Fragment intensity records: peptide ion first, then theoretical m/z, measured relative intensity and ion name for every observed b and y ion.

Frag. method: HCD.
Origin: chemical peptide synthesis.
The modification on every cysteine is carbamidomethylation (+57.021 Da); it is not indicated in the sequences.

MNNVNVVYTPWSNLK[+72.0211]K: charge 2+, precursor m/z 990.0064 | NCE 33
147.11	7	y1
246.09	48	b2
347.23	24	y2
360.13	72	b3
459.20	21	b4
460.31	14	y3
573.24	9	b5
574.36	18	y4
661.39	32	y5
672.31	20	b6
944.52	100	y7
1045.57	39	y8
1208.63	53	y9
1307.70	54	y10
1406.77	8	y11
1520.81	24	y12

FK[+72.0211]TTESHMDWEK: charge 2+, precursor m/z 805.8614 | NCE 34
147.11	37	y1
276.16	17	y2
348.19	58	b2
449.24	19	b3
462.23	14	y3
577.26	22	y4
708.30	14	y5
845.36	15	y6
932.39	34	y7
1061.44	23	y8
1149.49	15	b9
1162.48	50	y9
1263.53	100	y10

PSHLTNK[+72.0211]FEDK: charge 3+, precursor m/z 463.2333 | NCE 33
147.11	47	y1
161.58	3	b3^2
185.09	3	b2
218.12	4	b4^2
262.14	94	y2
268.64	12	b5^2
269.63	4	y4^2
322.15	66	b3
325.67	3	b6^2
369.69	7	y5^2
391.18	36	y3
425.72	12	b7^2
435.24	36	b4
477.23	9	y7^2
536.28	15	b5
538.25	100	y4
602.30	2	y9^2
645.82	2	y10^2
650.33	28	b6
738.37	32	y5
850.44	11	b7
852.41	21	y6
953.46	15	y7
1066.54	10	y8

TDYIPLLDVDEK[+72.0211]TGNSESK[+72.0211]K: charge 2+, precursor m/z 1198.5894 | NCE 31
147.11	6	y1
217.08	19	b2
347.23	5	y2
380.15	100	b3
434.26	7	y3
493.23	15	b4
563.30	7	y4
590.28	11	b5
626.31	3	y10^2
650.34	5	y5
733.35	1	y12^2
764.38	1	y6
821.40	17	y7
847.41	3	y14^2
903.95	4	y15^2
922.45	21	y8
931.48	1	b8
952.48	56	y16^2
1009.02	5	y17^2
1030.55	6	b9
1090.55	1	y18^2
1122.56	7	y9
1125.54	1	b19^2
1145.57	1	b10
1366.63	8	y11
1465.70	5	y12
1575.78	1	b13
1580.73	17	y13
1693.81	4	y14
1806.90	4	y15
1833.88	1	b16
1903.95	9	y16